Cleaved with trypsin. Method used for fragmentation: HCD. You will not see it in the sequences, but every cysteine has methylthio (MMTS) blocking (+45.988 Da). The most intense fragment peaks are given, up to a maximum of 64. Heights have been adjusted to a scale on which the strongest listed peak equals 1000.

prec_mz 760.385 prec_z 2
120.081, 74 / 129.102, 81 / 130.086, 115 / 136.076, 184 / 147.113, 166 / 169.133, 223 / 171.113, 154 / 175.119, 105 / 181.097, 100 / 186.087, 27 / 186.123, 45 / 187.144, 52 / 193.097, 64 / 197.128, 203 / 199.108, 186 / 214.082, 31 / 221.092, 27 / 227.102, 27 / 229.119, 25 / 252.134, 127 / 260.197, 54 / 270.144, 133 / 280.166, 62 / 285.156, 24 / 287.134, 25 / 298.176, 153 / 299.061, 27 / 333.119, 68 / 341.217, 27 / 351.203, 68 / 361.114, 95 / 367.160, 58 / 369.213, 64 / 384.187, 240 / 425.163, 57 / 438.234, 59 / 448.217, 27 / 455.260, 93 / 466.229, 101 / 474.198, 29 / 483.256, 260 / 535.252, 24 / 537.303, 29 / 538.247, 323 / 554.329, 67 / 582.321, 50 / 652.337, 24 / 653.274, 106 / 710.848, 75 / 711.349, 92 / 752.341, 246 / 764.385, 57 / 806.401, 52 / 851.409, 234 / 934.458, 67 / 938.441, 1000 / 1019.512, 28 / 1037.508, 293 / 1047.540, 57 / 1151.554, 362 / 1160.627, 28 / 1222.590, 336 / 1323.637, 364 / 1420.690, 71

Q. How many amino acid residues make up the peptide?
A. A total of 14 residues.

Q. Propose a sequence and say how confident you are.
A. VPTANVSVVDLTCR [0.99]

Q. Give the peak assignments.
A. 175.119 -> y1, 425.163 -> y3, 538.247 -> y4, 653.274 -> y5, 752.341 -> y6, 851.409 -> y7, 938.441 -> y8, 1037.508 -> y9, 1151.554 -> y10, 1222.590 -> y11, 1323.637 -> y12, 1420.690 -> y13, 710.848 -> y13^2, 197.128 -> b2, 298.176 -> b3, 369.213 -> b4, 483.256 -> b5, 582.321 -> b6, 280.166 -> b3-18, 351.203 -> b4-18, 466.229 -> b5-17, 169.133 -> a2, 341.217 -> a4, 455.260 -> a5, 554.329 -> a6, 171.113 -> int(PT-28), 181.097 -> int(PT-18), 186.087 -> int(AN), 199.108 -> int(PT), 229.119 -> int(DL), 252.134 -> int(PTA-18), 270.144 -> int(PTA), 285.156 -> int(ANV), 287.134 -> int(TAN), 384.187 -> int(PTAN), 711.349 -> y13^2 iso1